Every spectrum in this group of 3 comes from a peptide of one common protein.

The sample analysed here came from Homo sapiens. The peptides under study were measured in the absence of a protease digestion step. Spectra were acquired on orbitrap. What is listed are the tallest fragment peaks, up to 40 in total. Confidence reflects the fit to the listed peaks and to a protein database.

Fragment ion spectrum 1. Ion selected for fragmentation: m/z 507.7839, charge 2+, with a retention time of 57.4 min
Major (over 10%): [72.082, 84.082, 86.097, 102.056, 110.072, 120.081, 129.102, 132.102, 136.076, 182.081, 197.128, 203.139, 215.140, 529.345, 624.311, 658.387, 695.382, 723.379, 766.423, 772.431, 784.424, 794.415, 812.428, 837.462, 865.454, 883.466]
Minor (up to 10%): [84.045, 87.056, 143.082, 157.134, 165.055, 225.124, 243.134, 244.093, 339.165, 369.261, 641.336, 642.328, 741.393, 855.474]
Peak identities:
mz,ion
72.082,imm V
84.045,imm E-H2O
86.097,imm L/I
87.056,imm N
102.056,a1
132.102,y1
143.082,internal-AA
203.139,y2
215.140,a2
225.124,b2-H2O
243.134,b2
244.093,internal-NE
339.165,b3-H2O
529.345,y5
624.311,b5-H2O
642.328,b5
658.387,y6
723.379,b6-H2O
741.393,b6
772.431,y7
794.415,b7-H2O
812.428,b7
855.474,a8
865.454,b8-H2O
883.466,b8
Potential peptides: {"ELNERVAAL": "high, 99%"}

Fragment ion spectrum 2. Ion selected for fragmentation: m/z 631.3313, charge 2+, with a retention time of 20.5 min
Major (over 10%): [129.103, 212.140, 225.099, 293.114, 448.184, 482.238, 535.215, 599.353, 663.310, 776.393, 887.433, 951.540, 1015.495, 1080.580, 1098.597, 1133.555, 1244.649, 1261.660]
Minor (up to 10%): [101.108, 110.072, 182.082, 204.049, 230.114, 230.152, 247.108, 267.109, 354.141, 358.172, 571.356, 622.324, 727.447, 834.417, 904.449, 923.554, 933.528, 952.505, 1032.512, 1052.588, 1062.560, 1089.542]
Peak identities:
mz,ion
101.108,a1
110.072,imm H
182.082,y1
212.140,b2-H2O
225.099,internal-SH
230.114,internal-TQ
230.152,b2
267.109,internal-HE
293.114,y2-H2O
354.141,internal-SHE
358.172,internal-TQQ
448.184,y3
482.238,internal-KSHE
535.215,y4
571.356,a5
599.353,b5
622.324,parent-H2O++
663.310,y5
727.447,b6
776.393,y6
887.433,y7-NH3
904.449,y7
933.528,b8-H2O
951.540,b8
1015.495,y8-NH3
1032.512,y8
1052.588,a9
1080.580,b9
1133.555,y9
1261.660,parent
Potential peptides: {"KTQQIKSHEY": "high, 99%"}

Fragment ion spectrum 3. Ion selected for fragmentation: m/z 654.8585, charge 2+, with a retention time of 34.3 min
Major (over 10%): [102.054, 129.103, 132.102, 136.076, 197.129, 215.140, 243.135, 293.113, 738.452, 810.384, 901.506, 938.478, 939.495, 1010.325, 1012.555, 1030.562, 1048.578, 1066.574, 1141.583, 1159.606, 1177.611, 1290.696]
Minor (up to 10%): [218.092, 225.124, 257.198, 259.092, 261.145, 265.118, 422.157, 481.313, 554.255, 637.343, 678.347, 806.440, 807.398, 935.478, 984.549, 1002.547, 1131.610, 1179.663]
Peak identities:
mz,ion
102.054,a1
132.102,y1
136.076,imm Y
215.140,a2
225.124,b2-H2O
243.135,b2
257.198,internal-KK
259.092,internal-EE
261.145,y2
265.118,internal-EY-CO
293.113,internal-EY
422.157,internal-EYE
481.313,b4-H2O
738.452,b6-H2O
810.384,y6
901.506,b7-H2O
938.478,y7
1030.562,b8-H2O
1048.578,b8
1066.574,y8
1159.606,b9-H2O
1177.611,b9
1179.663,y9
Potential peptides: {"ELKKKEYEEL": "high, 99%"}

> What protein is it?
Centromere protein F (CENPF, P49454).